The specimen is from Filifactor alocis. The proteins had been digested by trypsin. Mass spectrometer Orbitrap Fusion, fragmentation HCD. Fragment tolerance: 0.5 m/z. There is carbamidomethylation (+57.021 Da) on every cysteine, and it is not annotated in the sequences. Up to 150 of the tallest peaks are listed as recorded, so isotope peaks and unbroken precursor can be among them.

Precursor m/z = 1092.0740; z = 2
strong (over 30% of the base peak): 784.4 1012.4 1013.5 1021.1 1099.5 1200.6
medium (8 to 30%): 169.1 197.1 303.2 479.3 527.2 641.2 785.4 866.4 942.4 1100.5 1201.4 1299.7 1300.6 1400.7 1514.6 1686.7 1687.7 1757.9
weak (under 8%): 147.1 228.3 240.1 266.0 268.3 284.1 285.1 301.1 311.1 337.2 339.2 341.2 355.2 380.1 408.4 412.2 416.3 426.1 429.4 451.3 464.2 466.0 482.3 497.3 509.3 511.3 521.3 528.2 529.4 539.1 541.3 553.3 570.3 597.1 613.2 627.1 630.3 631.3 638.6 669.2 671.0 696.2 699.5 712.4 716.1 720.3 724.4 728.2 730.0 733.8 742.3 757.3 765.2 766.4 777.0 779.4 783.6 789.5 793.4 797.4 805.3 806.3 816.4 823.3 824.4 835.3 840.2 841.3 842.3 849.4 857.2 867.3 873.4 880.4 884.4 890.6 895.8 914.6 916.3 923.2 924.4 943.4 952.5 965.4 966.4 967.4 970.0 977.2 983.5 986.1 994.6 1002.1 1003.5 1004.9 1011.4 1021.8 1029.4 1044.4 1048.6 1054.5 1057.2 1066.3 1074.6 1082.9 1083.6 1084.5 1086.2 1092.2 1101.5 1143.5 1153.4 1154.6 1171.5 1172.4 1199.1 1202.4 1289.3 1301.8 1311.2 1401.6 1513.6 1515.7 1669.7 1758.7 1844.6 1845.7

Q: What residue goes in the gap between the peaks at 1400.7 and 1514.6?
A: The distance between the peaks is 113.9, which fits the residue mass of asparagine (N), 114.0.

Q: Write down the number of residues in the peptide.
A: The peptide is 23 residues long.

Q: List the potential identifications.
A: AAPVSAGDNTVTSPMPGTILGVK (0.99)

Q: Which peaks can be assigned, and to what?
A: 147.1 y1; 303.2 y3; 416.3 y4; 630.3 y6; 784.4 y8; 1012.4 y10; 1099.5 y11; 1200.6 y12; 1299.7 y13; 1400.7 y14; 1514.6 y15; 1686.7 y17; 1757.9 y18; 1021.1 y21 2+; 240.1 b3; 339.2 b4; 426.1 b5; 497.3 b6; 669.2 b8; 884.4 b10; 983.5 b11; 1084.5 b12; 1171.5 b13; 511.3 y5-H2O; 994.6 y10-H2O; 1669.7 y17-NH3; 479.3 b6-H2O; 866.4 b10-H2O; 965.4 b11-H2O; 1066.3 b12-H2O; 1153.4 b13-H2O; 311.1 a4; 641.2 a8; 785.4 y8 isotope; 1013.5 y10 isotope; 1100.5 y11 isotope; 1201.4 y12 isotope; 1300.6 y13 isotope; 1401.6 y14 isotope; 1515.7 y15 isotope; 1687.7 y17 isotope; 1758.7 y18 isotope

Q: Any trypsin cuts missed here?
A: It has none.

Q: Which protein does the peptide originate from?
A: Glutaconyl-CoA decarboxylase subunit gamma (HMPREF0389_01467, D6GTM9), residues 71 to 93.

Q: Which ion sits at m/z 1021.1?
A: The signal at m/z 1021.1 is annotated y21 2+: the last 21 residues (PVSAGDNTVTSPMPGTILGVK), charge 2+.

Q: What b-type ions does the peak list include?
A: b3, b4, b5, b6, b8, b10, b11, b12 and b13.